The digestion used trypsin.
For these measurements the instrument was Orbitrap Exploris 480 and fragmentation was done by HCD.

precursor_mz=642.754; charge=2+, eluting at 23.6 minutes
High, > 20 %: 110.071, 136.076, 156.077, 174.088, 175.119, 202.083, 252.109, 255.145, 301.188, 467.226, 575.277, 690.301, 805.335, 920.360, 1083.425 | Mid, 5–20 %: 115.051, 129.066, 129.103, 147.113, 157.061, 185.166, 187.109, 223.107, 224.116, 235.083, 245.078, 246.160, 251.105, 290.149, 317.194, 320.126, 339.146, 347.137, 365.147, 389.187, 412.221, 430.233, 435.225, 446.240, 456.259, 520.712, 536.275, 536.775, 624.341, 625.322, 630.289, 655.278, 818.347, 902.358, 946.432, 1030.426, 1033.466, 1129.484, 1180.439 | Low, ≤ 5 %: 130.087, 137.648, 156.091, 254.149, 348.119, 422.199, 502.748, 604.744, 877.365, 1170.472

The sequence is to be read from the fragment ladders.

With m/z 642.754 and charge 2+, the precursor has a neutral mass of 1283.493 Da.

y ions, from the C-terminus, starting at water plus a proton (19.018):
y1 175.119: +156.101 = R
y2 246.160: +71.041 = A
y3 317.194: +71.034 = A
y4 446.240: +129.046 = E
y5 575.277: +129.037 = E
y6 690.301: +115.024 = D
y7 805.335: +115.034 = D
y8 920.360: +115.025 = D
y9 1083.425: +163.065 = Y
The whole peptide (MH+) lies 201.08 above the last y ion, matching maybe N + S; order not shown

b ladder, starting at 1.007 for a proton, read from the N-terminus:
b2 202.083: +201.076 = maybe N + S; order not shown
b3 365.147: +163.064 = Y

Result: [201.076]YDDDEEAAR, incomplete where a mass is shown.

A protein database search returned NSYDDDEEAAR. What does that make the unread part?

NS accounts for the 201.076 gap (calc. 201.075).
Its calculated mass is 1283.490 Da, and the precursor gives 1283.493.

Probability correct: 99%
Assignments: 920.360 = y8; 1083.425 = y9; 136.076 = immonium Y; 805.335 = y7; 174.088 = a2; 690.301 = y6; 575.277 = y5; 202.083 = b2; 175.119 = y1; 223.107 = int(SY-CO); 347.137 = b3-H2O; 446.240 = y4; 317.194 = y3; 902.358 = y8-H2O; 365.147 = b3; 245.078 = int(DE); 246.160 = y2; 251.105 = int(SY); 348.119 = b3-NH3